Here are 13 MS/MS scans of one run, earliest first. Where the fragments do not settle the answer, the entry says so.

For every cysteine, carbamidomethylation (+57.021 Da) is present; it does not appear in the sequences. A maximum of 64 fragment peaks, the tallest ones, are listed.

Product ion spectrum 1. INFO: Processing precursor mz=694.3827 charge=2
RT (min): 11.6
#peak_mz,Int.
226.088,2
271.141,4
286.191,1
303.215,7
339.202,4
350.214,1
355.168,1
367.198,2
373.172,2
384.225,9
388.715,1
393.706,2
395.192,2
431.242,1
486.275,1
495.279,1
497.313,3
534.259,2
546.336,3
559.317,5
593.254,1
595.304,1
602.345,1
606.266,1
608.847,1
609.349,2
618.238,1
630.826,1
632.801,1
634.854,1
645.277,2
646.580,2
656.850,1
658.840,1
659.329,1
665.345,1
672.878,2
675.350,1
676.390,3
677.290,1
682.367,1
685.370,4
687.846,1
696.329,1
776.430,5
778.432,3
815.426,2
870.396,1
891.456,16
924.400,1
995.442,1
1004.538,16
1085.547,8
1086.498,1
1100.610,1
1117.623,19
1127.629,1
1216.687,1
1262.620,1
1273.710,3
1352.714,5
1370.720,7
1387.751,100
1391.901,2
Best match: NGVLIDTEKDKR
Posterior probability: 0.99
Precursor mass error: +3.0 ppm | Measured neutral mass: 1386.751 Da | Order not shown by the fragments: T7-E8, K9-D10, K11-R12
Peaks accounted for: 1387.751 is p, 1117.623 is y9, 891.456 is y7, 1004.538 is y8, 384.225 is b4, 1085.547 is b10, 303.215 is y2, 776.430 is y6, 559.317 is y9++, 271.141 is b3, 685.370 is p-H2O++, 546.336 is y4, 1273.710 is y11, 497.313 is b5, 373.172 is internal EKD, 367.198 is b4-NH3, 608.847 is y10++, 286.191 is y2-NH3, 595.304 is b6-NH3, 388.715 is y6++, 1216.687 is y10, 1100.610 is y9-NH3

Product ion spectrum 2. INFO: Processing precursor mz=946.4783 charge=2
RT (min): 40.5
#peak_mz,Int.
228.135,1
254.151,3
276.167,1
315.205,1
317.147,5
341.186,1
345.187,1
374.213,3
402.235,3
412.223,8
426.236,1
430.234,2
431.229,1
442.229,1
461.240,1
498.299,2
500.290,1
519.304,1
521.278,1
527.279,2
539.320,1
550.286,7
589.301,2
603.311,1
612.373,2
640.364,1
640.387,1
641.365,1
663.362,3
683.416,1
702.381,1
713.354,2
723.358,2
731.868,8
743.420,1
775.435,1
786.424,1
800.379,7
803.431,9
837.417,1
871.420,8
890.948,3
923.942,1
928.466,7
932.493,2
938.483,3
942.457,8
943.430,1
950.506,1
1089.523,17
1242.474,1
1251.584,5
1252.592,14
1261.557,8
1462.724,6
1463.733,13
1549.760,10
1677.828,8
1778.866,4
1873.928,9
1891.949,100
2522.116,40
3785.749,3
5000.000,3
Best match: ITGASPLYFAASYHHTR
Posterior probability: 0.99
Precursor mass error: +2.3 ppm | Measured neutral mass: 1890.942 Da | Order not shown by the fragments: G3-A4, T16-R17
Peaks accounted for: 1891.949 is p, 1089.523 is y9, 1252.592 is y10, 1549.760 is y13, 803.431 is b8, 942.457 is y8, 731.868 is y12++, 412.223 is b5-H2O, 1677.828 is y15, 871.420 is y7, 800.379 is y6, 550.286 is y4, 1462.724 is y12, 317.147 is internal TGAS, 1778.866 is y16, 254.151 is b3-H2O, 402.235 is a5, 430.234 is b5, 713.354 is y5, 932.493 is b9-H2O, 723.358 is y12-NH3++, 612.373 is a7, 527.279 is b6, 950.506 is b9, 775.435 is a8, 521.278 is internal PLYF, 640.364 is b7, 461.240 is internal SPLY, 276.167 is y2

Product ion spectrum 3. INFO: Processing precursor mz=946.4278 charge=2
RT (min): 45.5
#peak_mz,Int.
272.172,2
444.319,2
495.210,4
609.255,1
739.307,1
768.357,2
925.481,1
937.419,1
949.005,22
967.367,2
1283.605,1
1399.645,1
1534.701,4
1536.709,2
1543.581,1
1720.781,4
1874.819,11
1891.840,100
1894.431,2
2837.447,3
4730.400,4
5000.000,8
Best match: GNWHNENDSCFSLLAK
Posterior probability: 0.90
Precursor mass error: +4.8 ppm | Measured neutral mass: 1890.841 Da | Order not shown by the fragments: G1-N2, E6-D8, S9-S12, L13-K16
Peaks accounted for: 1891.840 is p, 1534.701 is y13, 1720.781 is y14, 495.210 is b4, 444.319 is y4, 967.367 is b8, 1283.605 is y11, 925.481 is y8, 609.255 is b5, 937.419 is p-H2O++

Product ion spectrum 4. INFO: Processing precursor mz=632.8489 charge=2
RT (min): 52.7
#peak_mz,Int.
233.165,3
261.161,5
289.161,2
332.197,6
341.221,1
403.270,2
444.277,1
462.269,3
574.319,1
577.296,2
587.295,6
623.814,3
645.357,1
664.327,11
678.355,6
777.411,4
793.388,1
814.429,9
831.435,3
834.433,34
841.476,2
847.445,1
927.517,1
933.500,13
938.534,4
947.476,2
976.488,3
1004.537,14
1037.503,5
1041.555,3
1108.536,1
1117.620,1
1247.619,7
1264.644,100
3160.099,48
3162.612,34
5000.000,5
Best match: FLAVGLSDSTVR
Posterior probability: 0.99
Precursor mass error: +0.7 ppm | Measured neutral mass: 1263.683 Da | Order not shown by the fragments: S9-R12
Peaks accounted for: 834.433 is y8, 1004.537 is y10, 933.500 is y9, 664.327 is y6, 332.197 is b3, 261.161 is b2, 777.411 is y7, 462.269 is y4, 233.165 is a2, 577.296 is y5, 1117.620 is y11, 341.221 is internal LAVG
Probable second peptide in the scan: RAPFDLFENR, 2+, precursor 632.83. Ions: 289.161 is y2, 587.295 is b5, 678.355 is y5, 793.388 is y6, 847.445 is b7, 976.488 is b8, 1037.503 is y8, 1108.536 is y9

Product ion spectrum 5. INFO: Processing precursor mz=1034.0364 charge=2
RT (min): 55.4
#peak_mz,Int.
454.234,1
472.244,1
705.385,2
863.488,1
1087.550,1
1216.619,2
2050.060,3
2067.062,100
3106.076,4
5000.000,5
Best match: SSITTLTFTHDSATLISGSK
Posterior probability: 0.60
Measured neutral mass: 2066.058 Da
Peaks accounted for: 2067.062 is p, 1216.619 is y12, 472.244 is b5-H2O, 863.488 is y9

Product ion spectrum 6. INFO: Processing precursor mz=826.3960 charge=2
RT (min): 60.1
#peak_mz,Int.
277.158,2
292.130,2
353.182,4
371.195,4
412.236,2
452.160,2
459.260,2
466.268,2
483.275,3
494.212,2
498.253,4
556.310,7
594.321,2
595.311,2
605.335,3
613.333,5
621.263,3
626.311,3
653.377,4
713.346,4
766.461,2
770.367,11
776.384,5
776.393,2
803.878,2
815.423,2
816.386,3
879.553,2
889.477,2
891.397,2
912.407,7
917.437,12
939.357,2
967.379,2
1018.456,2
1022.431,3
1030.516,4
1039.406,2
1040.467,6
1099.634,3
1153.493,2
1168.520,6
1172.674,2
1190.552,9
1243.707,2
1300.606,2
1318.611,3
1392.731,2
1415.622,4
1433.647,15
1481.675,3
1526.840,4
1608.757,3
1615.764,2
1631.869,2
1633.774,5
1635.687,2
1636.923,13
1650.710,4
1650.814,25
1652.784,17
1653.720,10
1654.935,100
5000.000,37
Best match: EQLLQQGFCNWTK
Posterior probability: 0.90
Precursor mass error: -3.0 ppm | Measured neutral mass: 1650.777 Da | Order not shown by the fragments: E1-L3, G7-K13
Peaks accounted for: 912.407 is y7, 1040.467 is y8, 1168.520 is y9, 371.195 is b3, 353.182 is b3-H2O, 1022.431 is y8-H2O, 594.321 is b5-H2O, 595.311 is b5-NH3, 466.268 is b4-H2O

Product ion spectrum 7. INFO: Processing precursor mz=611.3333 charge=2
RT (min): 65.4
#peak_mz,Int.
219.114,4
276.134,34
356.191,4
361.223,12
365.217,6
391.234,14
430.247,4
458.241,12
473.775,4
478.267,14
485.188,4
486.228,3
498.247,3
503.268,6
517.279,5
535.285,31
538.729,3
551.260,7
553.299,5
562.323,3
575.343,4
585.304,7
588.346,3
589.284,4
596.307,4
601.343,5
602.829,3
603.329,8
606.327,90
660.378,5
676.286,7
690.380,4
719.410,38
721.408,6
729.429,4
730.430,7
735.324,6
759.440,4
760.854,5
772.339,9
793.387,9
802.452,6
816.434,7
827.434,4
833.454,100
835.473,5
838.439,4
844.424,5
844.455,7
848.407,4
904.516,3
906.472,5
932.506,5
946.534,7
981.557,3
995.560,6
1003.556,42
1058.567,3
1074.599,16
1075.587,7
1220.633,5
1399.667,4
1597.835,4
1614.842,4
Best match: FAGINIAGSPFK
Posterior probability: 0.99
Precursor mass error: -2.7 ppm | Measured neutral mass: 1220.652 Da | Order not shown by the fragments: P10-K12
Peaks accounted for: 833.454 is y8, 606.327 is y6, 1003.556 is y10, 719.410 is y7, 276.134 is b3, 535.285 is y5, 1074.599 is y11, 391.234 is y3, 478.267 is y4, 946.534 is y9, 816.434 is y8-NH3, 503.268 is b5, 517.279 is y5-H2O, 473.775 is y9++, 356.191 is internal AGIN, 219.114 is b2, 602.829 is p-NH3++, 486.228 is b5-NH3

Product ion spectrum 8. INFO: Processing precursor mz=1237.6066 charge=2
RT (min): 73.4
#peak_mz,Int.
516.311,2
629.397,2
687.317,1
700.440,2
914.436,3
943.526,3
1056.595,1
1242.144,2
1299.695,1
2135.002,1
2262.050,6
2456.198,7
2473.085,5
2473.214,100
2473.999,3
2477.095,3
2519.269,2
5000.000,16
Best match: LVQADQCVTCDQINEALQQLK
Posterior probability: 0.90
Precursor mass error: +1.8 ppm | Source protein: Uncharacterized protein (XAT740_LOCUS20453, A0A814S0U0) | Measured neutral mass: 2473.199 Da | Order not shown by the fragments: L1-V2, Q3-V8, T9-C10, D11-Q12, N14-E15, Q18-K21
Peaks accounted for: 2262.050 is y19, 914.436 is b8, 943.526 is y8, 516.311 is y4, 629.397 is y5, 700.440 is y6, 1056.595 is y9, 1299.695 is y11

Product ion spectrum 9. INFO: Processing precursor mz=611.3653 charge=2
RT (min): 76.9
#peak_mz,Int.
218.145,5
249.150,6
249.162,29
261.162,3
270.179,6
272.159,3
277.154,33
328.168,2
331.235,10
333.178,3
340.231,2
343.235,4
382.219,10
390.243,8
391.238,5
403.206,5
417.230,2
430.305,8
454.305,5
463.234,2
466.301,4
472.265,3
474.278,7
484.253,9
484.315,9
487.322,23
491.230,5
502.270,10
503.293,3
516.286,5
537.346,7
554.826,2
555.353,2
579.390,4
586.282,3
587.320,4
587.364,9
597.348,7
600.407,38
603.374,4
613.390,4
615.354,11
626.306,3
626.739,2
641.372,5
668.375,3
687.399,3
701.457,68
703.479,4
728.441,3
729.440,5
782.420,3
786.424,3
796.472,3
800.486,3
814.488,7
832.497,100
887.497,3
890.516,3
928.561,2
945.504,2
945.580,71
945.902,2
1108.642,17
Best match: LYIMTLGVLAK
Posterior probability: 0.99
Precursor mass error: -3.5 ppm | Measured neutral mass: 1220.716 Da | Order not shown by the fragments: L9-K11
Peaks accounted for: 832.497 is y8, 945.580 is y9, 701.457 is y7, 600.407 is y6, 277.154 is b2, 249.162 is a2, 487.322 is y5, 1108.642 is y10, 331.235 is y3, 390.243 is b3, 430.305 is y4, 814.488 is y8-H2O, 272.159 is internal TLG, 928.561 is y9-NH3, 554.826 is y10++

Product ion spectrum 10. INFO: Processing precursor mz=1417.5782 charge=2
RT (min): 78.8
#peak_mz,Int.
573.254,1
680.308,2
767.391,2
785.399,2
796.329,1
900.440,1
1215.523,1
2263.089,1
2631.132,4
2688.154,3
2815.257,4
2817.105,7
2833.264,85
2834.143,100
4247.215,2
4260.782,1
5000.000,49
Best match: LSEQDLVDCSWGFGNNGCDGGEDFR
Posterior probability: 0.60
Measured neutral mass: 2833.142 Da
Peaks accounted for: 2834.143 is p, 680.308 is y6, 785.399 is b7, 767.391 is b7-H2O, 900.440 is b8, 573.254 is b5

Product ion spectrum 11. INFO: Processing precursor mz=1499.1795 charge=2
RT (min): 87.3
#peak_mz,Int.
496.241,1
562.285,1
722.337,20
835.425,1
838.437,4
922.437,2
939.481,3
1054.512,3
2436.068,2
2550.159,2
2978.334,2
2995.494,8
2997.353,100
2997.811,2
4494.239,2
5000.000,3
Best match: GYEVLYLTDPVDQYCMQSLP[+15.9949]EFEGK
Posterior probability: 0.85
Precursor mass error: -0.5 ppm | Measured neutral mass: 2996.344 Da | Order not shown by the fragments: G1-L5, Y6-L7, P10-Q17, P20-K25
Peaks accounted for: 2997.353 is p, 722.337 is y6, 838.437 is b7, 939.481 is b8, 1054.512 is b9, 922.437 is y8, 2436.068 is y20, 835.425 is y7, 562.285 is b5

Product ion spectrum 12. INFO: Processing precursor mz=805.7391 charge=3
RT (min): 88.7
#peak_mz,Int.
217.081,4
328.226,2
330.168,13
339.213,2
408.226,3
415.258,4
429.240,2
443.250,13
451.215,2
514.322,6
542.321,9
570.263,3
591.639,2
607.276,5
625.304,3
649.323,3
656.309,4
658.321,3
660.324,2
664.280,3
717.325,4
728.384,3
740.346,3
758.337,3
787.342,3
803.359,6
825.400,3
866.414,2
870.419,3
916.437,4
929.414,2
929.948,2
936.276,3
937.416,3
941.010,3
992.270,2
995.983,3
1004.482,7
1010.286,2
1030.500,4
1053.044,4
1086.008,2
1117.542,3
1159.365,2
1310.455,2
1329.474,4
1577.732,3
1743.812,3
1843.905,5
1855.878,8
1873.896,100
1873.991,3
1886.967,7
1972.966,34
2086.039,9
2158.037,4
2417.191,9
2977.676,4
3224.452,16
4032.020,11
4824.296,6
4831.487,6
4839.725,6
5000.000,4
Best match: SELIVPQIDTSDISSIFEEHR
Posterior probability: 0.90
Precursor mass error: -0.4 ppm | Measured neutral mass: 2414.195 Da | Order not shown by the fragments: S1-E2, P6-T10, S11-D12, S14-I16, E18-R21
Peaks accounted for: 1873.896 is y16, 1972.966 is y17, 330.168 is b3, 443.250 is b4, 542.321 is b5, 2086.039 is y18, 1855.878 is y16-H2O, 1004.482 is y8, 514.322 is a5, 717.325 is y5, 415.258 is a4, 217.081 is b2, 570.263 is y4, 1117.542 is y9, 660.324 is y11++

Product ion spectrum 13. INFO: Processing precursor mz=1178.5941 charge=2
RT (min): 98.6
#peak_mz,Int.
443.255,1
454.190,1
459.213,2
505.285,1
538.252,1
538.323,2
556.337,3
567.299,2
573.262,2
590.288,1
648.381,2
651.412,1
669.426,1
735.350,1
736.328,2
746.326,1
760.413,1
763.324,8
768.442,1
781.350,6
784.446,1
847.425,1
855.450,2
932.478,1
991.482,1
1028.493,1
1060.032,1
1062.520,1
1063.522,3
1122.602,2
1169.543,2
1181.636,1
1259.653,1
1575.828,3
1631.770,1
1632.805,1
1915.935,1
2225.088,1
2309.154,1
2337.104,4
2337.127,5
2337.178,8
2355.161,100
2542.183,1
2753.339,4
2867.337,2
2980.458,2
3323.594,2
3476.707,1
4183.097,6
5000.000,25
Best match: GNGLEFYPLAGDPAVLMSFMVK
Posterior probability: 0.60
Measured neutral mass: 2355.174 Da
Peaks accounted for: 781.350 is b7, 1575.828 is y15, 1122.602 is y10, 855.450 is y7, 454.190 is b5-NH3, 991.482 is b9, 1062.520 is b10

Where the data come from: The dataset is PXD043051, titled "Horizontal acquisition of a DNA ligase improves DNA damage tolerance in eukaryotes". In terms of species, the sample is from Adineta vaga. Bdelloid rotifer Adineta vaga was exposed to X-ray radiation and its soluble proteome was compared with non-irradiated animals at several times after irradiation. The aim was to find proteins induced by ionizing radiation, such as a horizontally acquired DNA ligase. Recorded for this sample: material: whole animal soluble protein extract. Peptides were generated by digestion with trypsin. MS instrument: timsTOF Pro.